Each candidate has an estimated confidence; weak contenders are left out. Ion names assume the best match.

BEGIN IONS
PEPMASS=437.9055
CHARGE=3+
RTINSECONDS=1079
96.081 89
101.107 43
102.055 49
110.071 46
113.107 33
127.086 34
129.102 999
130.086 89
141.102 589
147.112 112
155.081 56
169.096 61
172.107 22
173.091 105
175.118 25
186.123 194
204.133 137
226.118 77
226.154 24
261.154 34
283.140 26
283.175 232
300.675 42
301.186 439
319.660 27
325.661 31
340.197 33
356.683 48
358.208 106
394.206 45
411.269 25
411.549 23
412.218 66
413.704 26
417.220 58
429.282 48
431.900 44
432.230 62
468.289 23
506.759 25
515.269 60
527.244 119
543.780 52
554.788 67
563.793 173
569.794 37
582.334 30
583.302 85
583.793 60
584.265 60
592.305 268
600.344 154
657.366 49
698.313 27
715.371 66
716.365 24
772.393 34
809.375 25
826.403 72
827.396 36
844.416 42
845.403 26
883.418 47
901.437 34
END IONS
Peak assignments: immonium K at 101.107 | immonium E at 102.055 | y1-H2O at 129.102 | y1-NH3 at 130.086 | y1 at 147.112 | y2-H2O at 186.123 | y2 at 204.133 | b2 at 283.175 | y6²⁺ at 300.675 | y3 at 301.186 | b3 at 340.197 | b6²⁺ at 356.683 | y4-H2O at 411.269 | int(PGKE) at 412.218 | y8-H2O²⁺ at 413.704 | y4 at 429.282 | parent-H2O³⁺ at 431.900 | parent-NH3³⁺ at 432.230 | b4 at 468.289 | y10-NH3²⁺ at 506.759 | y10²⁺ at 515.269 | int(PGKED) at 527.244 | b10²⁺ at 554.788 | y11²⁺ at 563.793 | b11²⁺ at 583.302 | int(PGKEDG) at 584.265 | y6 at 600.344 | y7 at 715.371 | y8-H2O at 826.403 | y8 at 844.416 | b8 at 883.418
Leading candidate: K[+57.0215]PGKEDGNKPGK (0.35) / [+57.0215]-KPGKEDGNKPGK (0.25) / KPGK[+57.0215]EDGNKPGK (0.10) / other (0.30)
Same sequence; the site is what is uncertain.

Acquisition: Biological source: Homo sapiens. Digestion of the proteins employed trypsin. How were the spectra acquired? On Q Exactive HF, using HCD.